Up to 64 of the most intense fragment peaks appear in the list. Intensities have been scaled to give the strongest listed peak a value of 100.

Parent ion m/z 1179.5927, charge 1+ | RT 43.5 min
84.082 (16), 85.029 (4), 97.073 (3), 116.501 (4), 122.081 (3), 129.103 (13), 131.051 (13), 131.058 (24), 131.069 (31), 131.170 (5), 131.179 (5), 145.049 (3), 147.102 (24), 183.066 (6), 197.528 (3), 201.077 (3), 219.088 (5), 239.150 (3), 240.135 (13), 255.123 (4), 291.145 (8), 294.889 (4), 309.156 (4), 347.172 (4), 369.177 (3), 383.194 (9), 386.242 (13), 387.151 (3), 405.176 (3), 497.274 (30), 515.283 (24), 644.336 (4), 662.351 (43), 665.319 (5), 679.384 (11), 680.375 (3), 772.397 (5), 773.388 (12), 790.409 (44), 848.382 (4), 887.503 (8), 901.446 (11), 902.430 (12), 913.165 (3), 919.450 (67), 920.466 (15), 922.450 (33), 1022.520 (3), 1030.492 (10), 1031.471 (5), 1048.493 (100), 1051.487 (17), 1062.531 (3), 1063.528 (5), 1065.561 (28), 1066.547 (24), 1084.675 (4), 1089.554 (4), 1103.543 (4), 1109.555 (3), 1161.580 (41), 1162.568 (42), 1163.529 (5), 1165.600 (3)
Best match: KEKEFQEEL
Estimated confidence: almost certain
Other candidates: none in contention
Modifications: none | Calculated mass: 1178.5819 Da | Explained intensity: 62% | Bonds covered: 8 of 8 | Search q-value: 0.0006 | Neutral mass: 1178.585 Da
Marked peaks: y(5) 665.319, y(7) 922.450, y(8) 1051.487, b(3) 386.242, b(4) 515.283, b(5) 662.351, b(6) 790.409, b(7) 919.450, b(8) 1048.493, b(4)-H2O 497.274, b(5)-H2O 644.336, b(6)-H2O 772.397, b(6)-NH3 773.388, b(7)-H2O 901.446, b(7)-NH3 902.430, b(8)-H2O 1030.492, b(8)-NH3 1031.471, precursor-H2O 1161.580, precursor-NH3 1162.568, int(QEE) 387.151, int(EFQ) 405.176, imm K-NH3 84.082

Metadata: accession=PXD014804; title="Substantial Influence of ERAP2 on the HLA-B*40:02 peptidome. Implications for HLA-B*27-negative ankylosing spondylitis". The sample was sourced from Homo sapiens. The peptides were measured without protease digestion. Instrument: Q Exactive; fragmentation: HCD.